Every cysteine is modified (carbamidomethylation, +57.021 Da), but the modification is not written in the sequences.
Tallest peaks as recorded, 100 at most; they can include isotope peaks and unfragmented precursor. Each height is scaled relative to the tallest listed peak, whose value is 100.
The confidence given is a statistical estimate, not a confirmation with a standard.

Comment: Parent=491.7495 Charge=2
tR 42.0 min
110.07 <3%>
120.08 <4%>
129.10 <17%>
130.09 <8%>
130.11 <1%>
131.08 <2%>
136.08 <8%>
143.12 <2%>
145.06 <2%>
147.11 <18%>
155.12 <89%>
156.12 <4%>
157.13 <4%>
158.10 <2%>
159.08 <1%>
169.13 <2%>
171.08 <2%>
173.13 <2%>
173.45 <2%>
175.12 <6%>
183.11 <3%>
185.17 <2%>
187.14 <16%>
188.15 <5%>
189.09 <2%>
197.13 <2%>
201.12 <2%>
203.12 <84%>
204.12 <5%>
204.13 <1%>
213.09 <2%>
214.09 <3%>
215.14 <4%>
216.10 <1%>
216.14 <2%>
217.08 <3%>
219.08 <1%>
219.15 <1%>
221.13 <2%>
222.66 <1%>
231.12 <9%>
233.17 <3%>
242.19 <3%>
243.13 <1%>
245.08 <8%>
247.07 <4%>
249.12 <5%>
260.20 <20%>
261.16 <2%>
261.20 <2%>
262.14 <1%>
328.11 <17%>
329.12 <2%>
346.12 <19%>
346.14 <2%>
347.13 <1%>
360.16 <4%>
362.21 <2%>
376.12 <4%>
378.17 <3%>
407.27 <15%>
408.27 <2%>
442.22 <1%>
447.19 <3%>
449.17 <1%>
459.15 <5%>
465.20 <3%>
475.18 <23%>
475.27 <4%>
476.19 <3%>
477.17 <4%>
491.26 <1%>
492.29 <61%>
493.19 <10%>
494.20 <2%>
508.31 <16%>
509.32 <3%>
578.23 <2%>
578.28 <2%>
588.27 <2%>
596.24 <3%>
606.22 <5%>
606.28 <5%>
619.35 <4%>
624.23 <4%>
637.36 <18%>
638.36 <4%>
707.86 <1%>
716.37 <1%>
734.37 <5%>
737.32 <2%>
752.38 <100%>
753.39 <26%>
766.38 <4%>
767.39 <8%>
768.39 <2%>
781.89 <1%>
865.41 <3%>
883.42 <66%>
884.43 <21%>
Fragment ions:
y1 +K	147.11
y2 +L	260.20
y3 +F	407.27
y4 +T	508.31
y5 +E	637.36
y6 +D	752.38
y7 +M	883.42
y7^2+	442.22
b2 +VM	231.12
b3 +D	346.14
b4 +E	475.18
y1-18	129.10
y1-17	130.09
y2-18	242.19
y5-18	619.35
y6-18	734.37
y7-18	865.41
a2	203.12
a4	447.19
int(DE-28)	217.08
int(MD-28)	219.08
int(TF-28)	221.13
int(FL-28)	233.17
int(DE)	245.08
int(MD)	247.07
int(TF)	249.12
int(FL)	261.16
int(DET-18)	328.11
int(DET)	346.12
int(ETF-18)	360.16
int(TFL)	362.21
int(MDE)	376.12
int(ETF)	378.17
int(MDET)	477.17
int(DETF)	493.19
imm. F	120.08
y1-18 isotope	130.11
a2 isotope	204.12
y2 isotope	261.20
int(DET-18) isotope	329.12
int(DET) isotope	347.13
y3 isotope	408.27
b4 isotope	476.19
int(DETF) isotope	494.20
y4 isotope	509.32
y5 isotope	638.36
y6 isotope	753.39
y7 isotope	884.43
Candidate sequences:
1. VMDETFLK (prob. 0.99)
Molecular formula: C44H71N9O14S; Precursor error: +0.3 ppm; Bonds covered: 7 of 7; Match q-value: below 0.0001; Residues whose order the peaks leave open: none

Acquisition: The study covers Sulfurospirillum multivorans and Sulfurospirillum cavolei NBRC 109482. Cells lysed by bead mill; crude extract run briefly into SDS gel, band excised, reduced, alkylated, trypsin digested, ZipTip desalted; nano-LC C18 90 min gradient, Orbitrap Fusion DDA with HCD. Experimental condition: material: cells; extract: crude extract, short SDS gel cleanup. The enzyme used for digestion was trypsin. Tandem mass spectra were obtained on Orbitrap Fusion by means of HCD fragmentation.